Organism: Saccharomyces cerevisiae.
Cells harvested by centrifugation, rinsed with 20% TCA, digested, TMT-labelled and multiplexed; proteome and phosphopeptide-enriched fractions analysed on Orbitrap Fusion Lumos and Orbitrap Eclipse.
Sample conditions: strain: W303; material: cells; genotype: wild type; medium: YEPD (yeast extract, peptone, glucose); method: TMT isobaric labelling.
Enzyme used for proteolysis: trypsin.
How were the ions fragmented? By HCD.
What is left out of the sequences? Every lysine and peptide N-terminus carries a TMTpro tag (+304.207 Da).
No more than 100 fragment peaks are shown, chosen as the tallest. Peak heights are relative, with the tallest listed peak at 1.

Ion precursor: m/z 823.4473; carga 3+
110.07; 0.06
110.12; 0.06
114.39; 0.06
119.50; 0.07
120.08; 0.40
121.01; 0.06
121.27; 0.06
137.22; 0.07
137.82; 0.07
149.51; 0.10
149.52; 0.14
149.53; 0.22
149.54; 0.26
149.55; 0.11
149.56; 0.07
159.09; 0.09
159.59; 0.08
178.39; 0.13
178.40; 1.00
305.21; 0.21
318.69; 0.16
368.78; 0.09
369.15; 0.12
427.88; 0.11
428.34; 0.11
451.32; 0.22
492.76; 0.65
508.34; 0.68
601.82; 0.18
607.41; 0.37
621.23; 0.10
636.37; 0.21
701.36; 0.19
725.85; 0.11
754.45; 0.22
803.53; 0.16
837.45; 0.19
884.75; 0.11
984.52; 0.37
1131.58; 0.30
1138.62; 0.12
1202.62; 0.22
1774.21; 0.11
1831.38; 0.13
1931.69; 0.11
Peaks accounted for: 451.32 -> y1+ +K, 508.34 -> y2+ +G, 607.41 -> y3+ +V, 754.45 -> y4+ +M[+15.9949], 636.37 -> b3+ +M[+15.9949]LA, 837.45 -> b5+ +SN, 984.52 -> b6+ +F, 1131.58 -> b7+ +F, 1202.62 -> b8+ +A, 803.53 -> y5-CH4SO+, 1138.62 -> b8-CH4SO+, 120.08 -> F immonium, 305.21 -> tag ion
Putative IDs:
1) M[+15.9949]LASNFFAQAEALM[+15.9949]VGK | 0.99
PTMs: oxidation on M1 and oxidation on M14
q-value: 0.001
Source protein: Glucose-6-phosphate isomerase (PGI1, P12709)
Position in protein: 433-449
Species: Saccharomyces cerevisiae
Stretches of unproven order: M1-A3, S4-N5, Q9-L13